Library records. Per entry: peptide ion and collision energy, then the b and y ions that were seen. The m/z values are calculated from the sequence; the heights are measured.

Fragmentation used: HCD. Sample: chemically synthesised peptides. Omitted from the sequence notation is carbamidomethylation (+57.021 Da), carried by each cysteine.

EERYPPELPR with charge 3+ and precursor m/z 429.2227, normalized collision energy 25
901.41; 0.080 <b7>
708.40; 0.030 <y6>
675.31; 0.020 <b5>
611.35; 1.000 <y5>
578.81; 0.030 <y9 2+>
578.26; 0.490 <b4>
514.30; 0.410 <y4>
451.21; 0.020 <b7 2+>
415.19; 0.080 <b3>
386.68; 0.050 <b6 2+>
385.26; 0.310 <y3>
354.71; 0.220 <y6 2+>
338.16; 0.220 <b5 2+>
306.18; 0.080 <y5 2+>
289.63; 0.050 <b4 2+>
272.17; 0.270 <y2>
193.13; 0.020 <y3 2+>
175.12; 0.070 <y1>
136.59; 0.010 <y2 2+>

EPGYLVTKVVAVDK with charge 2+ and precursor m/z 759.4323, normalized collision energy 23
1371.75; 0.030 <b13>
1291.76; 0.040 <y12>
1256.72; 0.050 <b12>
1157.66; 0.030 <b11>
1086.62; 0.030 <b10>
1071.68; 0.180 <y10>
987.55; 0.010 <b9>
958.59; 0.220 <y9>
888.48; 0.020 <b8>
859.52; 0.260 <y8>
694.91; 1.000 <y13 2+>
686.38; 0.060 <b13 2+>
659.34; 0.080 <b6>
646.38; 0.240 <y12 2+>
630.38; 0.070 <y6>
628.87; 0.020 <b12 2+>
617.87; 0.020 <y11 2+>
579.33; 0.010 <b11 2+>
560.27; 0.090 <b5>
536.34; 0.040 <y10 2+>
531.31; 0.070 <y5>
447.19; 0.090 <b4>
432.25; 0.150 <y4>
361.21; 0.080 <y3>
284.12; 0.010 <b3>
262.14; 0.280 <y2>
227.10; 0.030 <b2>
147.11; 0.140 <y1>

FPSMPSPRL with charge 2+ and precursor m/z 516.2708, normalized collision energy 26
884.47; 0.090 <y8>
787.41; 0.580 <y7>
700.38; 0.150 <y6>
569.34; 1.000 <y5>
472.29; 0.030 <y4>
463.20; 0.130 <b4>
442.74; 0.860 <y8 2+>
385.26; 0.030 <y3>
350.69; 0.020 <y6 2+>
332.16; 0.170 <b3>
285.17; 0.100 <y5 2+>
245.13; 0.160 <b2>
132.10; 0.070 <y1>

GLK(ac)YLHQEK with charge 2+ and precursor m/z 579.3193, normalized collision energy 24
1011.53; 0.170 <b8>
987.53; 0.380 <y7>
882.48; 0.110 <b7>
817.42; 0.850 <y6>
754.42; 0.170 <b6>
654.36; 0.330 <y5>
617.37; 0.120 <b5>
550.81; 0.080 <y8 2+>
541.27; 0.430 <y4>
504.28; 0.140 <b4>
494.27; 1.000 <y7 2+>
404.21; 0.170 <y3>
341.22; 0.690 <b3>
276.16; 0.100 <y2>
171.11; 0.120 <b2>
147.11; 0.180 <y1>

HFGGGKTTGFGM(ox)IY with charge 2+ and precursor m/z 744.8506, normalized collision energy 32
1351.64; 0.050 <y13>
1204.57; 0.120 <y12>
1194.54; 0.040 <b12>
1147.55; 0.020 <y11>
1047.50; 0.060 <b11>
990.48; 0.080 <b10>
843.41; 0.030 <b9>
804.36; 0.020 <y7>
786.39; 0.040 <b8>
703.31; 0.020 <y6>
685.34; 0.030 <b7>
654.31; 0.090 <b13 2+>
597.77; 0.230 <b12 2+>
584.29; 0.120 <b6>
524.25; 0.060 <b11 2+>
499.22; 0.010 <y4>
495.74; 0.020 <b10 2+>
456.20; 0.040 <b5>
442.20; 0.030 <y3>
399.18; 0.030 <b4>
342.16; 0.050 <b3>
295.17; 0.180 <y2>
285.13; 1.000 <b2>
182.08; 0.090 <y1>